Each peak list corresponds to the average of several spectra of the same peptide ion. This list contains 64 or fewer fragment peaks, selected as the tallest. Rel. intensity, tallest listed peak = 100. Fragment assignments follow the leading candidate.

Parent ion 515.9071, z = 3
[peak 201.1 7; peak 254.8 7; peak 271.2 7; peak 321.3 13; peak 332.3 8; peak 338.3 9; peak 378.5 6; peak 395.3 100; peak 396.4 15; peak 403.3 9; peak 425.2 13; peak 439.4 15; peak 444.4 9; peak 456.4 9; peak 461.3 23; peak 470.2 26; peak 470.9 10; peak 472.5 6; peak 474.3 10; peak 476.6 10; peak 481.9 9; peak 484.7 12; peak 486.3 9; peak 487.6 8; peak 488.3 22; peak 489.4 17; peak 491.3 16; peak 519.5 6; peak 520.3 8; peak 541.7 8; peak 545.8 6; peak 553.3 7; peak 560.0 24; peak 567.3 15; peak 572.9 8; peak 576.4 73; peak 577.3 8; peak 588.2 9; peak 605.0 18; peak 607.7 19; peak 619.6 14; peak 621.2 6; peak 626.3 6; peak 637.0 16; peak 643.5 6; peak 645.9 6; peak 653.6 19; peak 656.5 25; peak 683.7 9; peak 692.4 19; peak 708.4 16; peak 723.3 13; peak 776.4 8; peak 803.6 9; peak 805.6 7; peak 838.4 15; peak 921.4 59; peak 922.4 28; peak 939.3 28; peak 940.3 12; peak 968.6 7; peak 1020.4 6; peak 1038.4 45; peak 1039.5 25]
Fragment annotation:
338.3	y2
395.3	y3
254.8	y4^2+
708.4	y6
332.3	b3
723.3	b6
838.4	b7
939.3	b8
470.2	b8^2+
1038.4	b9
576.4	b10^2+
605.0	b11^2+
491.3	y4-NH3
921.4	b8-H2O
461.3	b8-H2O^2+
1020.4	b9-H2O
567.3	b10-H2O^2+
396.4	y3 isotope
922.4	b8-H2O isotope
940.3	b8 isotope
1039.5	b9 isotope
Shortlist: {"TDDDLYDTVIGYR": "very high, 99%"}
Modifications: none | Calculated mass: 1544.6995 Da | Matched intensity: 55% | Bonds covered: 7 of 12 | Protein match: Esterase FrsA (frsA, P04335) | Protein's organism: Escherichia coli | Order not fixed by the main ion series: T1-D3, D4-Y6, Y12-R13

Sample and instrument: The sample is from Escherichia coli. Dissociation method: CID. Expect fragment mass errors of up to 0.5 m/z.